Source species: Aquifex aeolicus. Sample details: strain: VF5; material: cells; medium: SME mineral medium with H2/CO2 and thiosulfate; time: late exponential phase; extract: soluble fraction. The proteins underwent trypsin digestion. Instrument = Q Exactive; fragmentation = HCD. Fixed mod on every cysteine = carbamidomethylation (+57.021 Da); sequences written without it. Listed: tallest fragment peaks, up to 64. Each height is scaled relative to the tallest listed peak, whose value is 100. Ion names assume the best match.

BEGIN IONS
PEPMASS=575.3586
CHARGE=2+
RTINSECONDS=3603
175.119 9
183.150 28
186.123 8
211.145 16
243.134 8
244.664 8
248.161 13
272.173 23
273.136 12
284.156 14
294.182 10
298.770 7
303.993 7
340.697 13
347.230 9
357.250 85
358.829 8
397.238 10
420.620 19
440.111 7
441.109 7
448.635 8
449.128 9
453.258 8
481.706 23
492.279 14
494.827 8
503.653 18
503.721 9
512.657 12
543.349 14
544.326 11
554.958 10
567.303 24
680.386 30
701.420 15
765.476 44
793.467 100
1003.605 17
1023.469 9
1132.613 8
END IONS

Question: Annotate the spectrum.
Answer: int. IP-CO at 183.150 | int. IP at 211.145 | b5^2 at 284.156 | b6^2 at 340.697 | y3 at 357.250 | b7^2 at 397.238 | b4 at 453.258 | b5 at 567.303 | b6 at 680.386 | a7 at 765.476 | b7 at 793.467 | b9 at 1003.605

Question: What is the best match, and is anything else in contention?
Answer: RAPQNLIPIK - very strong

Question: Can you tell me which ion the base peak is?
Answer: m/z 793.467 is b7: the first 7 residues (RAPQNLI), charge 1+.

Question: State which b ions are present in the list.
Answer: b4, b5, b6, b7 and b9.

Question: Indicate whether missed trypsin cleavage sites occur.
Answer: n = 1; after R1.

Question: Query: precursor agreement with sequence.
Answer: Calculation gives m/z 575.3588, hence an error of -0.3 ppm.